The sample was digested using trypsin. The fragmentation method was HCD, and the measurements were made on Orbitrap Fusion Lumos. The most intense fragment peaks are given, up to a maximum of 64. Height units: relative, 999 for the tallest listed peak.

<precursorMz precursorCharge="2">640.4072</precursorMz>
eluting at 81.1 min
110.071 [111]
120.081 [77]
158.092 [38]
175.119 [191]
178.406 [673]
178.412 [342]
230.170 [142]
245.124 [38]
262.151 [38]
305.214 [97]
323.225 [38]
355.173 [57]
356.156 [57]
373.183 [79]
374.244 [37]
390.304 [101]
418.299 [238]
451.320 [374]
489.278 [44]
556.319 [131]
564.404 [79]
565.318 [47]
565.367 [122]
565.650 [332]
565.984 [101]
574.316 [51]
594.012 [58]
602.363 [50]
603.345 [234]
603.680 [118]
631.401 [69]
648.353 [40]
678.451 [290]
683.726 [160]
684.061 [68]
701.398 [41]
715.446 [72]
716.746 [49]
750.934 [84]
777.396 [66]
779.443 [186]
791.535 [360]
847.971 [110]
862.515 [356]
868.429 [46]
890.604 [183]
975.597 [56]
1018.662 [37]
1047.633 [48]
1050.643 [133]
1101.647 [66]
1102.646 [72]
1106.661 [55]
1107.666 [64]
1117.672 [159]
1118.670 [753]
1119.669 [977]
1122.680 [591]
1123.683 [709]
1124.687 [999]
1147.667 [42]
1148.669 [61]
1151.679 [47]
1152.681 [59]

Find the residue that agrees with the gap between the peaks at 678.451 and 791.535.
Peak-to-peak difference 113.084; matches leucine or isoleucine (L/I), residue mass 113.084.

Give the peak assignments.
y1 +R at 175.119; y2 +S at 262.151; y4 +VQ at 489.278; y5 +L at 602.363; y6 +L at 715.446; y7 +F at 862.515; b1 +(+304.21)-I at 418.299; b2 +F at 565.367; b3 +L at 678.451; b4 +L at 791.535; b5 +V at 890.604; b6 +Q at 1018.662; y1-17 at 158.092; y2-17 at 245.124; y3-17 at 373.183; a1 at 390.304; parent-18^2 at 631.401; int. FLL at 374.244; imm F at 120.081; cleaved tag at 305.214

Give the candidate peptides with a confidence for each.
1. (+304.21)-IFLLVQSR (99%)

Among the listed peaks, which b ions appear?
b1, b2, b3, b4, b5 and b6.

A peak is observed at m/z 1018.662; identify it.
That peak, m/z 1018.662, is b6: the first 6 residues (IFLLVQ), charge 1+.

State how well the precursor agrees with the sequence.
That is an error of +1.1 ppm, since the calculated m/z is 640.4065.